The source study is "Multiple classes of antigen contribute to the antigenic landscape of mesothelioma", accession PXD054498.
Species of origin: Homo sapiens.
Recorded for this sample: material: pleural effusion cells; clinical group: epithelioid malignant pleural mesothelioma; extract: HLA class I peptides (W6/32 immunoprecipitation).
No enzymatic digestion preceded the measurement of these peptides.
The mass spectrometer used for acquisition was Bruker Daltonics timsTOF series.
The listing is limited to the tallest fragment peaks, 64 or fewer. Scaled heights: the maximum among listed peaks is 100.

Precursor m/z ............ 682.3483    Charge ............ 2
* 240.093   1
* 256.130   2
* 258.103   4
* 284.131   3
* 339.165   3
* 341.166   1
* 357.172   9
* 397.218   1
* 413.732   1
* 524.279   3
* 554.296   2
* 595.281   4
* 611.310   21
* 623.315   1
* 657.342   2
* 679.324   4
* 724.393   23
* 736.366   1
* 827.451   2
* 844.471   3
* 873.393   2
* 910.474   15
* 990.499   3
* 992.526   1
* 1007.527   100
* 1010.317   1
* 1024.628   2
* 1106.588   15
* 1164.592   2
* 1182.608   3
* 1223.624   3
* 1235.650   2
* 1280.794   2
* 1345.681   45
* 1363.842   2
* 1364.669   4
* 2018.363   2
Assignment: QEVPWLSSVRY
Confidence: 99%
Calculated monoisotopic mass: 1362.6932 Da
Explained intensity: 70%
Backbone bonds with an ion: 8 of 10
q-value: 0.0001
From protein: Mitogen-activated protein kinase kinase kinase 8 (MAP3K8, P41279)
Residues: 68-78
Protein's organism: Homo sapiens
Neutral mass: 1362.682 Da
Assignments:
* 240.093   1 (b2-H2O)
* 256.130   2 (unassigned)
* 258.103   4 (b2)
* 284.131   3 (unassigned)
* 339.165   3 (b3-H2O)
* 341.166   1 (unassigned)
* 357.172   9 (b3)
* 397.218   1 (int PWL)
* 413.732   1 (unassigned)
* 524.279   3 (y4)
* 554.296   2 (unassigned)
* 595.281   4 (unassigned)
* 611.310   21 (y5)
* 623.315   1 (unassigned)
* 657.342   2 (unassigned)
* 679.324   4 (unassigned)
* 724.393   23 (y6)
* 736.366   1 (b6-NH3)
* 827.451   2 (unassigned)
* 844.471   3 (unassigned)
* 873.393   2 (unassigned)
* 910.474   15 (y7)
* 990.499   3 (y8-NH3)
* 992.526   1 (unassigned)
* 1007.527   100 (y8)
* 1010.317   1 (unassigned)
* 1024.628   2 (unassigned)
* 1106.588   15 (y9)
* 1164.592   2 (b10-H2O)
* 1182.608   3 (b10)
* 1223.624   3 (unassigned)
* 1235.650   2 (y10)
* 1280.794   2 (unassigned)
* 1345.681   45 (unassigned)
* 1363.842   2 (unassigned)
* 1364.669   4 (unassigned)
* 2018.363   2 (unassigned)